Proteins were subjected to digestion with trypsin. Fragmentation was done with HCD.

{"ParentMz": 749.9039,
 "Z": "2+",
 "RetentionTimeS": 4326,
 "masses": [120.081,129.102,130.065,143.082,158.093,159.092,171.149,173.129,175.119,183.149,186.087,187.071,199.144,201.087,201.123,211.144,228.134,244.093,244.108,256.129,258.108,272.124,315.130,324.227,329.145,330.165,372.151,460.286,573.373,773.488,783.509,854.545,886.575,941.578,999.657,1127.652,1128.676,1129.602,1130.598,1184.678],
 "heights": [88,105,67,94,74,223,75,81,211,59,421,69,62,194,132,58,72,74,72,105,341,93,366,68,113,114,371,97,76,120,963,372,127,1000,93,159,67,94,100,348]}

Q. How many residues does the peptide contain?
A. Its length is 14 residues.

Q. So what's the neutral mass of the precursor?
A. 1497.793 Da = 2 × (m/z − 1.00728).

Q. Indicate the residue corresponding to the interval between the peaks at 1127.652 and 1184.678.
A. With a residue mass of 57.021, glycine (G) matches the gap of 57.026.

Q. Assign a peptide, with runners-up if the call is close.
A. (carb)-AAEGWSAPILTLAR (confidence 0.99)

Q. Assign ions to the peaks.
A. 158.093 a(2)+, 159.092 imm(W), 175.119 y(1)+, 183.149 int PI-CO, 186.087 b(2)+, 187.071 int EG, 201.087 int AE, 211.144 int PI, 244.108 int GW, 256.129 int SAP, 258.108 int AEG, 315.130 b(3)+, 324.227 int PIL, 372.151 b(4)+, 460.286 y(4)+, 573.373 y(5)+, 783.509 y(7)+, 854.545 y(8)+, 941.578 y(9)+, 1127.652 y(10)+, 1184.678 y(11)+

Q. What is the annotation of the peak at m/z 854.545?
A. What appears at m/z 854.545 is y(8)+, namely the last 8 residues (APILTLAR), charge 1+.

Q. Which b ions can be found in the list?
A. b2, b3 and b4.

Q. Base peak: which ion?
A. The annotation at m/z 941.578 is y(9)+, which stands for the last 9 residues (SAPILTLAR), charge 1+.

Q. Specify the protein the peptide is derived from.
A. RUN and FYVE domain-containing protein 1 (RUFY1, Q96T51), residues 58 to 71.